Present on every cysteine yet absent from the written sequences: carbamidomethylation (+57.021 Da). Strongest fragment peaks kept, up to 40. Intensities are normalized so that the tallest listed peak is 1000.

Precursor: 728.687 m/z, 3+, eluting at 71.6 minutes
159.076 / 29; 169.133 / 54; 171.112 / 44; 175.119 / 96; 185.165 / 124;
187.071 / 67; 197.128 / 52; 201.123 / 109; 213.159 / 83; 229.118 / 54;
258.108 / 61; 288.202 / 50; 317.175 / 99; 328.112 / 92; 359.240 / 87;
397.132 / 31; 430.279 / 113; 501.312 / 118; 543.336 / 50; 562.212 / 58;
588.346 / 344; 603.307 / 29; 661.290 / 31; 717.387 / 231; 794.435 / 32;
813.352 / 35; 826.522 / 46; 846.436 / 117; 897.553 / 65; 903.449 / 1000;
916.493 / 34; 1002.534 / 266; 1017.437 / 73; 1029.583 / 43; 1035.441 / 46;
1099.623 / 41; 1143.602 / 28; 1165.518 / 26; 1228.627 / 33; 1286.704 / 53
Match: VLSSSFPDDSFVGEESAAALR
Certainty: 99%
Backbone bonds with an ion: 10 of 20
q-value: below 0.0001
From protein: 3'(2'),5'-bisphosphate nucleotidase (SMACR_04112, A0A8S8ZIN2)
Position in protein: 58-78
Observed mass: 2183.039 Da
Order not fixed by the main ion series: V1-L2, S3-V12
Annotated peaks:
159.076 → internal SA
175.119 → y1+
185.165 → a2+
187.071 → internal GE
201.123 → internal LS
213.159 → b2+
288.202 → y2+
328.112 → internal PDD
359.240 → y3+
430.279 → y4+
501.312 → y5+
562.212 → internal PDDSF
588.346 → y6+
603.307 → b6-H2O+
717.387 → y7+
846.436 → y8+
903.449 → y9+

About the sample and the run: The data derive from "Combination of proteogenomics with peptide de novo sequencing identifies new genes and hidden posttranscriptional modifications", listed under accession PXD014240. Source species: Sordaria macrospora. Sample details: strain: R19027 (wild type); genotype: wild type; genome: PRJNA391581; material: mycelium; time: 7 days; medium: BMM liquid medium; method: trypsin digestion, pH 8. Proteins were subjected to digestion with trypsin.